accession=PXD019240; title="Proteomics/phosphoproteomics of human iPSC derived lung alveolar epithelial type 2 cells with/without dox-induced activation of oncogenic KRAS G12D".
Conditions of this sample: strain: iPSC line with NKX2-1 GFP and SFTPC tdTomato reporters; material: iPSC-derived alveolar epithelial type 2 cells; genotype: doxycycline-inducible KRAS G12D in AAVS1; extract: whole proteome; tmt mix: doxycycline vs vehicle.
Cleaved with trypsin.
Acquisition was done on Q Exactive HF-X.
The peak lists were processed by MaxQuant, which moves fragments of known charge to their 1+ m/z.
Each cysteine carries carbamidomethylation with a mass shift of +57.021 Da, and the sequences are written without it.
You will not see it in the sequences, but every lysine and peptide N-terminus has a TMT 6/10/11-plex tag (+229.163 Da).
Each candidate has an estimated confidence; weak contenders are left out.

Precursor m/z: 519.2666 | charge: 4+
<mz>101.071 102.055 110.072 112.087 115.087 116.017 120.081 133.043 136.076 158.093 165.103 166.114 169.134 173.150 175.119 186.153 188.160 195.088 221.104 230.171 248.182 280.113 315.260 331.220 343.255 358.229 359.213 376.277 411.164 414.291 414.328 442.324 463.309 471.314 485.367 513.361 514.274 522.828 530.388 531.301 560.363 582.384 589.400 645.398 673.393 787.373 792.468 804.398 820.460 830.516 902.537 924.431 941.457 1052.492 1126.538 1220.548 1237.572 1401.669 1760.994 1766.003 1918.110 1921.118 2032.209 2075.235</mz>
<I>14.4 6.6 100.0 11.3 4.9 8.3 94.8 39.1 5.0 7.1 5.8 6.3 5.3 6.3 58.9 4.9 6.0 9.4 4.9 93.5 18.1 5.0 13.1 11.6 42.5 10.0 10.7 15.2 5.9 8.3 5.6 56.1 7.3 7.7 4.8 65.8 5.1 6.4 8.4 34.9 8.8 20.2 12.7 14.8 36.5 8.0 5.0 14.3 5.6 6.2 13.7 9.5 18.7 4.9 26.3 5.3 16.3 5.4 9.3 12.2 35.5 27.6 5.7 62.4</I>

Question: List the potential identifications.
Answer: LVACFQGQHGTDAERR
Confidence: 0.99
Other candidates: none found

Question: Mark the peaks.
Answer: 175.119 [y_1], 331.220 [y_2], 166.114 [y_2(2+)], 531.301 [y_4], 804.398 [y_7], 941.457 [y_8], 1126.538 [y_10], 1401.669 [y_12], 343.255 [b_1], 442.324 [b_2], 513.361 [b_3], 673.393 [b_4], 820.460 [b_5], 158.093 [y_1-NH3], 514.274 [y_4-NH3], 787.373 [y_7-NH3], 924.431 [y_8-NH3], 1052.492 [y_9-NH3], 1237.572 [y_11-NH3], 315.260 [a_1], 414.328 [a_2], 485.367 [a_3], 645.398 [a_4], 792.468 [a_5], 195.088 [int HG], 411.164 [int HGTD], 101.071 [imm Q], 102.055 [imm E], 110.072 [imm H], 112.087 [imm R-NH3], 120.081 [imm F], 133.043 [imm C(cam)], 230.171 [whole tag]

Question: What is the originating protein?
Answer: Rho GTPase-activating protein 17 (ARHGAP17, Q68EM7), residues 50 to 65.

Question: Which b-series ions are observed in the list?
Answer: b1, b2, b3, b4 and b5.

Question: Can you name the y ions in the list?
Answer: y1, y2, y4, y7, y8, y10 and y12.